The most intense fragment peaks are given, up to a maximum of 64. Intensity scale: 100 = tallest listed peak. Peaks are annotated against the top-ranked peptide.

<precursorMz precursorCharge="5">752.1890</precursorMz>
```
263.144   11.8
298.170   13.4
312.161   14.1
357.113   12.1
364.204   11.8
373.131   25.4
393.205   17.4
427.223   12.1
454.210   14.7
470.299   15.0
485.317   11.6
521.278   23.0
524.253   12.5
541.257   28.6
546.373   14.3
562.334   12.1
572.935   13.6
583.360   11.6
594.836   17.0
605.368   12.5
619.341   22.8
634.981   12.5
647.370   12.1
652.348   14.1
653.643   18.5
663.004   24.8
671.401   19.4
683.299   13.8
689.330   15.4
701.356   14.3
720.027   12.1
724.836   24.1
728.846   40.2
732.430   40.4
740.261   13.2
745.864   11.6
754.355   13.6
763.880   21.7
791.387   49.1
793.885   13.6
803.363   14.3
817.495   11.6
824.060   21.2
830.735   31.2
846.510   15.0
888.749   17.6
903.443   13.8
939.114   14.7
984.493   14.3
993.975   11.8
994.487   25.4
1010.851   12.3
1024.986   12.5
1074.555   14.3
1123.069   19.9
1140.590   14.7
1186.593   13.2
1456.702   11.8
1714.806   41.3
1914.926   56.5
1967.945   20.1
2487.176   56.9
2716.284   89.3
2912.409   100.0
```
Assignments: 1074.555 [y10], 763.880 [y14++], 1714.806 [y16 +MG], 1914.926 [y18 +TV], 1186.593 [y23++], 791.387 [y23+++], 2487.176 [y24 +D], 2716.284 [y26 +TQ], 939.114 [y27+++ +V], 2912.409 [y28 +P], 1456.702 [y28++], 619.341 [b6], 732.430 [b7 +I], 1967.945 [y19-H2O], 984.493 [y19-H2O++], 541.257 [PVTQD internal]
Putative peptide: IVVYSGILPVTQDESGLATVMGHEVSHALANHGAQR
Match confidence: 90%
Mods: none | Chemical formula: C163H262N48O52S | Theoretical neutral mass: 3755.9053 Da | Explained intensity: 44% | Bonds covered: 11 of 35 | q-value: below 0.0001 | Source protein: Peptidase family M48 (SAMN05444388_115108, A0A1M5V2M0) | Protein's organism: Flavobacterium johnsoniae | Stretches of unproven order: I1-G6, T11-Q12, E14-A18, T19-V20, M21-G22, H23-S26, H27-R36

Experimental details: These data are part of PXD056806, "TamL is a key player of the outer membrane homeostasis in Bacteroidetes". Taxon: Flavobacterium johnsoniae. Outer membrane or OMV proteins digested by FASP with trypsin; nanoLC (C18 Aurora 25 cm, 60 min gradient) on timsTOF Pro with DDA-PASEF. Protein digestion was performed with trypsin. Tandem mass spectra were obtained on timsTOF Pro.